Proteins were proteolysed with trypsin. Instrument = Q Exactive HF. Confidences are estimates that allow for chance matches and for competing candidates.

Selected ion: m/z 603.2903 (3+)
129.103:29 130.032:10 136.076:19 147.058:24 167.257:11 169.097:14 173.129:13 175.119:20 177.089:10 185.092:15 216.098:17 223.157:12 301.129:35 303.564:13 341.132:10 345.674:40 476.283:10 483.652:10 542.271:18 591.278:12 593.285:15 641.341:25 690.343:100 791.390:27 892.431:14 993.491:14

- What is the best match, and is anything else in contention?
  YHIQVC[Propionamide]TTTPC[Propionamide]MLR
Reliability: 0.99

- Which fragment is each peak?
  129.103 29 ?
130.032 10 ?
136.076 19 imm(Y)
147.058 24 ?
167.257 11 ?
169.097 14 ?
173.129 13 ?
175.119 20 y1+
177.089 10 ?
185.092 15 ?
216.098 17 ?
223.157 12 ?
301.129 35 b2+
303.564 13 ?
341.132 10 ?
345.674 40 y5++
476.283 10 ?
483.652 10 ?
542.271 18 b4+
591.278 12 ?
593.285 15 y4+
641.341 25 b5+
690.343 100 y5+
791.390 27 y6+
892.431 14 y7+
993.491 14 y8+